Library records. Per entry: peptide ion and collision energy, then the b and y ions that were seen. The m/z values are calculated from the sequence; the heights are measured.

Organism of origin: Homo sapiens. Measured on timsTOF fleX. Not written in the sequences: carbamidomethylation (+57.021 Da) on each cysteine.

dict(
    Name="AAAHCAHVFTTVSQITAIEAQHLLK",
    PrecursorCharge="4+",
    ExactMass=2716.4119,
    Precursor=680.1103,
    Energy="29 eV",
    peakList=[(360.156, 288, "b7++"), (373.281, 189, "y3+"), (409.690, 371, "b8++"), (419.743, 316, "y7++"), (476.285, 316, "y8++"), (483.224, 446, "b9++"), (510.340, 340, "y4+"), (511.208, 117, "b5+"), (511.803, 419, "y9++"), (533.748, 247, "b10++"), (562.327, 354, "y10++"), (582.245, 295, "b6+"), (584.272, 405, "b11++"), (618.869, 117, "y11++"), (633.806, 271, "b12++"), (638.398, 601, "y5+"), (677.322, 443, "b13++"), (682.898, 62, "y12++"), (709.436, 848, "y6+"), (719.304, 271, "b7+"), (726.414, 326, "y13++"), (741.351, 759, "b14++"), (775.949, 295, "y14++"), (797.893, 769, "b15++"), (818.373, 227, "b8+"), (826.473, 223, "y15++"), (838.478, 999, "y7+"), (848.417, 216, "b16++"), (876.996, 233, "y16++"), (883.936, 446, "b17++"), (940.478, 203, "b18++"), (950.531, 419, "y17++"), (951.562, 515, "y8+"), (965.441, 220, "b9+"), (1000.065, 281, "y18++"), (1022.599, 295, "y9+"), (1066.489, 209, "b10+"), (1123.647, 563, "y10+"), (1167.536, 227, "b11+"), (1236.731, 31, "y11+"), (1266.605, 141, "b12+"), (1451.822, 34, "y13+")]
)

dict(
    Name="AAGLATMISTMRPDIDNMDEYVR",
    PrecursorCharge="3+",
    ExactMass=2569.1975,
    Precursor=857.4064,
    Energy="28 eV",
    peakList=[(384.224, 356, "b5+"), (485.272, 550, "b6+"), (602.812, 787, "b12++"), (616.312, 559, "b7+"), (729.396, 313, "b8+"), (761.851, 779, "y12++"), (816.428, 330, "b9+"), (827.372, 711, "y13++"), (917.476, 102, "b10+"), (921.411, 787, "y15++"), (977.953, 999, "y16++"), (1043.474, 770, "y17++"), (1129.516, 339, "y19++"), (1149.016, 220, "b21++"), (1214.569, 423, "y21++"), (1366.594, 533, "y11+")]
)

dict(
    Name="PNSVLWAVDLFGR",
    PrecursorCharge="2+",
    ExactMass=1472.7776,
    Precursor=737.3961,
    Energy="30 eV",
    peakList=[(398.203, 939, "b4+"), (607.320, 999, "y5+"), (697.367, 559, "b6+"), (777.425, 547, "y7+"), (867.472, 630, "b8+"), (963.505, 250, "y8+"), (1076.589, 107, "y9+"), (1262.689, 630, "y11+")]
)

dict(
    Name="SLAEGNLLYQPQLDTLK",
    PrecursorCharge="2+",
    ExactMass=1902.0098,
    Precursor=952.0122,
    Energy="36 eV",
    peakList=[(272.160, 382, "b3+"), (476.271, 598, "y4+"), (572.267, 676, "b6+"), (589.356, 519, "y5+"), (685.352, 862, "b7+"), (798.436, 490, "b8+"), (814.467, 411, "y7+"), (942.525, 235, "y8+"), (961.499, 529, "b9+"), (1089.557, 294, "b10+"), (1105.589, 627, "y9+"), (1186.610, 294, "b11+"), (1218.673, 500, "y10+"), (1427.753, 999, "b13+"), (1445.800, 294, "y12+")]
)

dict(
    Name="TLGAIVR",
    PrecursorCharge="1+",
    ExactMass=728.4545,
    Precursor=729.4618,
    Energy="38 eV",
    peakList=[(272.160, 302, "b3+"), (343.198, 624, "b4+"), (456.282, 999, "b5+"), (458.309, 780, "y4+"), (628.414, 739, "y6+")]
)

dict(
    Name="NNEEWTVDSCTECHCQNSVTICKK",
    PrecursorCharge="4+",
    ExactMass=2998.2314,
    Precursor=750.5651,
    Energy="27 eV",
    peakList=[(229.093, 475, "b2+"), (374.723, 699, "y6++"), (435.238, 244, "y3+"), (487.178, 999, "b4+"), (649.370, 62, "y5+"), (673.258, 319, "b5+"), (748.439, 412, "y6+"), (767.850, 431, "y12++"), (774.305, 293, "b6+"), (832.371, 531, "y13++"), (873.374, 56, "b7+"), (882.895, 368, "y14++"), (1063.940, 418, "y17++"), (1113.474, 537, "y18++"), (1163.998, 512, "y19++")]
)